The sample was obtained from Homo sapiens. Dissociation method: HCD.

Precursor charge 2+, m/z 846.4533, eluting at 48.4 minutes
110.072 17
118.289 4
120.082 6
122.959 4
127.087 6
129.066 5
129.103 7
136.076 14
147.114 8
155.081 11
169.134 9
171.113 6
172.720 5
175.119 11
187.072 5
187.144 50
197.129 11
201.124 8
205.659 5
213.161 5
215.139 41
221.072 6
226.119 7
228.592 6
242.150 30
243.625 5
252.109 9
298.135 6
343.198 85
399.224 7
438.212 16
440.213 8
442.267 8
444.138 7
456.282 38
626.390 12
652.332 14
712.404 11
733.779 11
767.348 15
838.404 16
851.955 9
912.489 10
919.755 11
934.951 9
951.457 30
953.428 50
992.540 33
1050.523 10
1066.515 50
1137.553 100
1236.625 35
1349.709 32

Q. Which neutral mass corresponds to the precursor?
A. That works out to 1690.892 Da: (m/z − 1.00728) × 2.

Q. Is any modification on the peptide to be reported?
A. No, nothing to report.

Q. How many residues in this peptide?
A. The peptide is 16 residues long.

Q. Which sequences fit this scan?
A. TLQLVALDADTINHPA (firm, 99%)

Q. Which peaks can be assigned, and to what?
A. 110.072 -> imm. H, 171.113 -> VA internal, 187.072 -> DA internal, 187.144 -> a2, 197.129 -> b2-H2O, 213.161 -> LV internal, 215.139 -> b2, 242.150 -> LQ internal, 252.109 -> NH internal, 343.198 -> b3, 399.224 -> VALD internal, 438.212 -> y4, 456.282 -> b4, 626.390 -> b6, 652.332 -> y6, 838.404 -> y8, 953.428 -> y9, 1066.515 -> y10, 1137.553 -> y11, 1236.625 -> y12, 1349.709 -> y13

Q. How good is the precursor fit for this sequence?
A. Theoretical m/z = 846.4518, thus error = +1.8 ppm.